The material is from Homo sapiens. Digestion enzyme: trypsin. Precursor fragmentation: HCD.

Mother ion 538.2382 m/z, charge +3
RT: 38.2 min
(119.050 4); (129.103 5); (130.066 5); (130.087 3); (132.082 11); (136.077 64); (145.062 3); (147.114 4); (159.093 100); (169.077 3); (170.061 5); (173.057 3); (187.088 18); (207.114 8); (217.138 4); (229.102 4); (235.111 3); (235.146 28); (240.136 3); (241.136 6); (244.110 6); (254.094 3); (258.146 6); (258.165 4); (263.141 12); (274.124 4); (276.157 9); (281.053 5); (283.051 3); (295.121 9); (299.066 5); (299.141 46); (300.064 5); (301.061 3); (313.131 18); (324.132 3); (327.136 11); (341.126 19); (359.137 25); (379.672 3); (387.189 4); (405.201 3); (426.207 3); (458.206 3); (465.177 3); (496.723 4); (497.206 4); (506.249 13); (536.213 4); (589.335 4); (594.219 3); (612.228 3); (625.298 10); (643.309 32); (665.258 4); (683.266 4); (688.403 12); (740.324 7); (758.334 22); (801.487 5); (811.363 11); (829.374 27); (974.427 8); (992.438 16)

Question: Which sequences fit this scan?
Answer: DGWVYYAN[Deamidated]HTEEK, near certain

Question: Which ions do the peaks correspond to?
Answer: y1-18 = 129.103, y1-17 = 130.087, imm(Y) = 136.077, a2 = 145.062, y1 = 147.114, imm(W) = 159.093, b2 = 173.057, internal YA-28 = 207.114, internal YA = 235.111, internal VY-28 = 235.146, internal GW = 244.110, y2-18 = 258.146, internal VY = 263.141, y2 = 276.157, internal YY-28 = 299.141, internal AN[Deamidated]H = 324.132, internal YY = 327.136, b3-18 = 341.126, b3 = 359.137, y6(2+) = 379.672, y3-18 = 387.189, y3 = 405.201, internal VYY = 426.207, b4 = 458.206, y8(2+) = 496.723, y4 = 506.249, y5-18 = 625.298, y5 = 643.309, y6-18 = 740.324, y6 = 758.334, y7-18 = 811.363, y7 = 829.374, y8-18 = 974.427, y8 = 992.438

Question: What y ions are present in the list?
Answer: y1, y2, y3, y4, y5, y6, y7 and y8.

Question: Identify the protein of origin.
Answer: WW domain-containing oxidoreductase (WWOX, Q9NZC7), residues 29 to 41.

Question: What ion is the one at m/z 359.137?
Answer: Ion b3 is the peak at m/z 359.137: the first 3 residues (DGW), charge 1+.